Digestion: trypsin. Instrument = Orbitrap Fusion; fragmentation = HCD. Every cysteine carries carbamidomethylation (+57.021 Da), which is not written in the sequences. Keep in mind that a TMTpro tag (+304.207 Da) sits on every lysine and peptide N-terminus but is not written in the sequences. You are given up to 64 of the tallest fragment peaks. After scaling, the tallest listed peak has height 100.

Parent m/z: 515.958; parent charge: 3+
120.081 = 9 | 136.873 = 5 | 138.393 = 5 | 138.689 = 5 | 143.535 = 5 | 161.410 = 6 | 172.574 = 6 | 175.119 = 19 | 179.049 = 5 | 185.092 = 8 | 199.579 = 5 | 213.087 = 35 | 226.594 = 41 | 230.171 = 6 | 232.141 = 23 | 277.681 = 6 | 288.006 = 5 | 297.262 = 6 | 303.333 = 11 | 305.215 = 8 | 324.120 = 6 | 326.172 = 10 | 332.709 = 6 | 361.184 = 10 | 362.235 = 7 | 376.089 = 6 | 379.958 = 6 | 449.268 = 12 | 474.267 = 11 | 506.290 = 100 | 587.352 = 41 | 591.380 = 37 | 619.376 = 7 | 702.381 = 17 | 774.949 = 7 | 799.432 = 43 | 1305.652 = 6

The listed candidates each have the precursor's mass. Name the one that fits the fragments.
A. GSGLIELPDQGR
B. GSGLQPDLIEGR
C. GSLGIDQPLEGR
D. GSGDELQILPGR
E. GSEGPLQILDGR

B, that is, GSGLQPDLIEGR. Matched b and y ions per candidate: 6 for A, 11 for B, 7 for C, 5 for D and 4 for E.

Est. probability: 99%
Assigned peaks: 175.119 (y1), 232.141 (y2), 361.184 (y3), 474.267 (y4), 587.352 (y5), 702.381 (y6), 799.432 (y7), 362.235 (b1), 449.268 (b2), 506.290 (b3), 619.376 (b4), 591.380 (a4), 185.092 (int PD-28), 213.087 (int PD), 326.172 (int PDL), 305.215 (whole tag)